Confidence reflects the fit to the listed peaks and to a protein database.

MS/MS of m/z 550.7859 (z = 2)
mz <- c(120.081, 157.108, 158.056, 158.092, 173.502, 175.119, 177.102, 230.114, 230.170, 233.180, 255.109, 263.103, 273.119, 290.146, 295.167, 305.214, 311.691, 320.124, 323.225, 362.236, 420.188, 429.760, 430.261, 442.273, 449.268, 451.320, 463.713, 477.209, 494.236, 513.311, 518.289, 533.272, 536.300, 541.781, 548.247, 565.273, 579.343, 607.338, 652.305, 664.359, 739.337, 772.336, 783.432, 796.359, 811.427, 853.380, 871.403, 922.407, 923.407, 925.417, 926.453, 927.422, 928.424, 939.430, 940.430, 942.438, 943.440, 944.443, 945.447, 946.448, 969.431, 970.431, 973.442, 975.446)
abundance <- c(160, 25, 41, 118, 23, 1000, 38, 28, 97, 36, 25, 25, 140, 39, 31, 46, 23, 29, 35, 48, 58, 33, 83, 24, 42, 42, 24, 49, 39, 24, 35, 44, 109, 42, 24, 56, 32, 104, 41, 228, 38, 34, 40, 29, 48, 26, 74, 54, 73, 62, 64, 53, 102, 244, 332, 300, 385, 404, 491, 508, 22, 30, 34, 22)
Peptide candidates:
1. (tmtpro)-GSSAGFDR	high, 99%
Theoretical neutral mass: 1099.5583 Da; Precursor error: -0.9 ppm; Bond coverage: 7 of 7; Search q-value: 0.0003; Protein: Proteasome subunit alpha type-6 (Psma6, P60901); Location: 4-11
Peak identities:
175.12 y1
290.15 y2
494.24 y4
565.27 y5
652.31 y6
739.34 y7
362.24 b1
449.27 b2
536.30 b3
607.34 b4
664.36 b5
811.43 b6
926.45 b7
157.11 y1-H2O
158.09 y1-NH3
273.12 y2-NH3
420.19 y3-NH3
477.21 y4-NH3
548.25 y5-NH3
518.29 b3-H2O
579.34 a4
783.43 a6
541.78 prec-H2O++
320.12 GFD internal
120.08 imm F
305.21 cleaved tag

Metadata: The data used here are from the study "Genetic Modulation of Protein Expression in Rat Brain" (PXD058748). The sample analysed here came from Rattus norvegicus. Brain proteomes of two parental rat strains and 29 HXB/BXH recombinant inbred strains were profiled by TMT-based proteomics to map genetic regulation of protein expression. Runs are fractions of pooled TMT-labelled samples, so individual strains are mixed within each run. Sample conditions: material: whole brain. Protease for the digest: trypsin. Which instrument and fragmentation? Orbitrap Fusion and HCD.